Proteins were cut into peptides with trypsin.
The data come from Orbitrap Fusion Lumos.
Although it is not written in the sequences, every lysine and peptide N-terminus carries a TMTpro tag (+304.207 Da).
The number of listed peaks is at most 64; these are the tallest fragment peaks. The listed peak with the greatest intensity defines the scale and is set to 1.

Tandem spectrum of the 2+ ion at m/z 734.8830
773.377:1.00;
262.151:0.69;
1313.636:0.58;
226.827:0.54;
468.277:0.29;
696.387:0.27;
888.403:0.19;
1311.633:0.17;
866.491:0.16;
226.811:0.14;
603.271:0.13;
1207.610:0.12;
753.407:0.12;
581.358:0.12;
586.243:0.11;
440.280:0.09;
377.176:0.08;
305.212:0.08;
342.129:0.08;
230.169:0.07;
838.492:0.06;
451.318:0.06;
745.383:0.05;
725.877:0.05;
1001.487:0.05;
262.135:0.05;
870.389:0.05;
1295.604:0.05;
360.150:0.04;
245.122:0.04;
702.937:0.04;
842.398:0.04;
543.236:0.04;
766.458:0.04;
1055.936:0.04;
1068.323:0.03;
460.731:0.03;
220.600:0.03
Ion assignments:
y2: 262.151
y3: 377.176
y5: 603.271
y7: 773.377
y8: 888.403
y9: 1001.487
b1: 468.277
b2: 581.358
b3: 696.387
b4: 753.407
b5: 866.491
b8: 1207.610
y2-NH3: 245.122
y3-NH3: 360.150
y5-NH3: 586.243
y8-H2O: 870.389
a1: 440.280
a5: 838.492
prec-H2O++: 725.877
PED internal: 342.129
intact tag: 305.212
First choice: YLN[Deamidated]GIPEDSR
Confidence in the match: 0.99
Next best: none
Modifications: deamidation on N3
Chemical formula: C58[13C]7H102N14[15N]2O22
Monoisotopic mass: 1467.7530 Da
Share of listed intensity explained: 66%
Backbone bonds with an ion: 7 of 9
Residues whose order the peaks leave open: P6-E7, S9-R10